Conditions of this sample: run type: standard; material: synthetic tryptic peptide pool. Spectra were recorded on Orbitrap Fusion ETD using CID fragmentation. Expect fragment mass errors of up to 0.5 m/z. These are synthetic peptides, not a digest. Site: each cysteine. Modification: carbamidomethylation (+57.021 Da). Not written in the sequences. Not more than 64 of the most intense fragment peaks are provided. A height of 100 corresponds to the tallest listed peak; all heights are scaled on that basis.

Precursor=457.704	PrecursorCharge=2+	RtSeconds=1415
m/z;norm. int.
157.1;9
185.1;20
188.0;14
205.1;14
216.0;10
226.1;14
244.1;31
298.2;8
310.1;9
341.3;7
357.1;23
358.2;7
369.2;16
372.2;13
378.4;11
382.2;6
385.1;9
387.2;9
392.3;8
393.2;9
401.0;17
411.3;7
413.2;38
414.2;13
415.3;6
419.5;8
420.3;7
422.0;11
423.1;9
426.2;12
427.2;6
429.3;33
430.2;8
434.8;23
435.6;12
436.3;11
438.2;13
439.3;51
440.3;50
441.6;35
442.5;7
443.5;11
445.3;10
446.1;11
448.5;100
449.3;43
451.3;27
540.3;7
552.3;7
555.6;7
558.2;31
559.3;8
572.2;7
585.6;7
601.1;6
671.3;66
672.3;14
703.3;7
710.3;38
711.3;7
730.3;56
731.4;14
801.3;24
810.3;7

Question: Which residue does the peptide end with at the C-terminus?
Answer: W = tryptophan.

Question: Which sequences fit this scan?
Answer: IAGDHSEW (secure, 98%)

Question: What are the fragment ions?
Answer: a2 157.1, b2 185.1, y1 205.1, b4 357.1, b4 isotope 358.2, precursor-H2O(2+) 448.5, y4-H2O 540.3, y4 558.2, y4 isotope 559.3, b7 710.3, b7 isotope 711.3, y6 730.3, y6 isotope 731.4, y7 801.3